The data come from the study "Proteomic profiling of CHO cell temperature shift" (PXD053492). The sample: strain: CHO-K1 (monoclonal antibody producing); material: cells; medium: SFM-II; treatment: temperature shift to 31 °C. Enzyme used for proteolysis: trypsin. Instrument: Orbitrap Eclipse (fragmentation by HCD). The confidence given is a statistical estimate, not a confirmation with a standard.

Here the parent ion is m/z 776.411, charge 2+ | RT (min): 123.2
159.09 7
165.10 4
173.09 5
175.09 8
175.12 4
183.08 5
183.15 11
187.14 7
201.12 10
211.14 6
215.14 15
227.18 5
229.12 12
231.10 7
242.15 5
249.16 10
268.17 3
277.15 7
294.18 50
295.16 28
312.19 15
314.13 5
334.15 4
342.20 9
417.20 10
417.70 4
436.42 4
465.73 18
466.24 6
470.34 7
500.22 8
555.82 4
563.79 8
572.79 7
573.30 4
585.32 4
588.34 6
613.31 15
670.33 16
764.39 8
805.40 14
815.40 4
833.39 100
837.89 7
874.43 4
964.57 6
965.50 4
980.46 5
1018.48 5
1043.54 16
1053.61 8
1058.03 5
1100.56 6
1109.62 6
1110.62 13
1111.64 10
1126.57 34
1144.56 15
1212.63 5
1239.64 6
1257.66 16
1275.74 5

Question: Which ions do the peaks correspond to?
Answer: y2+ +YL at 295.16 | b4+ at 500.22 | b5+ +I at 613.31 | b6+ +G at 670.33 | b7+ +Y at 833.39 | b7++ at 417.20 | b8++ +P at 465.73 | b9+ +I at 1043.54 | b10+ +T at 1144.56 | b10++ at 572.79 | b11+ +L at 1257.66 | y2-H2O+ at 277.15 | b7-H2O+ at 815.40 | b10-H2O+ at 1126.57 | b10-H2O++ at 563.79 | b11-H2O+ at 1239.64 | a5+ at 585.32 | a7+ at 805.40 | internal-PI-CO at 183.15 | internal-IT-CO at 187.14 | internal-PI at 211.14 | internal-IT at 215.14 | internal-PIT-H2O at 294.18 | internal-PIT at 312.19 | internal-PITLY at 588.34

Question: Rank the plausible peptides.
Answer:
1. HSQFIGYPITLYL (prob. 99%)